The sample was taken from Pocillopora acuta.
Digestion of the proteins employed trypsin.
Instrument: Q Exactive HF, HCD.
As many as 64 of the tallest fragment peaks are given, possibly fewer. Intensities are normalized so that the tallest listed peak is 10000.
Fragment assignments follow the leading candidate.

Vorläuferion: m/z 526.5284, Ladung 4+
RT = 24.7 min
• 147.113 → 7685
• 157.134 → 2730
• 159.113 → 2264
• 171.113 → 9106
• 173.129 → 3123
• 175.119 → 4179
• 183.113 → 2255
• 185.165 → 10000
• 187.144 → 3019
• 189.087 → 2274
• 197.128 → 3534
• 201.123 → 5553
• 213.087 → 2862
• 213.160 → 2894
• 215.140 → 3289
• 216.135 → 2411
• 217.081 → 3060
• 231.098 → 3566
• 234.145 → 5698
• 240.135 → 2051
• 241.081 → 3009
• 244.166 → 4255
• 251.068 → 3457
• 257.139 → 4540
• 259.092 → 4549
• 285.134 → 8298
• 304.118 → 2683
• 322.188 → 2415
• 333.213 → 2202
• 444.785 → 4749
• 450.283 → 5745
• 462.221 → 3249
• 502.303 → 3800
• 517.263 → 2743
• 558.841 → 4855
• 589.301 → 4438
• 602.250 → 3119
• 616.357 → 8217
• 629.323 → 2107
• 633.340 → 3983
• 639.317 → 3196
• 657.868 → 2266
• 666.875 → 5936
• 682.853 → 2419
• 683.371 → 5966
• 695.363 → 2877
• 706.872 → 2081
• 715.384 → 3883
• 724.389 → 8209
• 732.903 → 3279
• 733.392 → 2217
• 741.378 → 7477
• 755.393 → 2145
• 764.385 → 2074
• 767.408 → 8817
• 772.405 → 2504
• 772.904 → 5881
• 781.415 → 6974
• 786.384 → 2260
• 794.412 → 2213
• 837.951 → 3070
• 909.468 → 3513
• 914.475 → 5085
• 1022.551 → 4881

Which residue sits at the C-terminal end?
Residue: lysine (K).

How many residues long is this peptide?
19 amino acid residues.

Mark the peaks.
147.113 (y1 +K) | 234.145 (y2 +S) | 333.213 (y3 +V) | 444.785 (y8++) | 502.303 (y9++ +D) | 558.841 (y10++ +L) | 616.357 (y11++ +D) | 666.875 (y12++ +T) | 724.389 (y13++ +D) | 781.415 (y14++ +N) | 837.951 (y15++ +L) | 171.113 (b2 +AV) | 216.135 (y2-H2O) | 657.868 (y12-H2O++) | 715.384 (y13-H2O++) | 772.405 (y14-H2O++) | 772.904 (y14-NH3++)

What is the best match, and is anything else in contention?
AVEELNDTDLDGRTIKVSK (high, 99%)

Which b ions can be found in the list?
b2.

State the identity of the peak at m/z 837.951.
mz=837.951; ion=y15++; description=the last 15 residues (LNDTDLDGRTIKVSK), charge 2+

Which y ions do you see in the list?
y1, y2, y3, y8, y9, y10, y11, y12, y13, y14 and y15.

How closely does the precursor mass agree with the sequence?
Compared with the calculated m/z (526.5287), the error amounts to -0.5 ppm.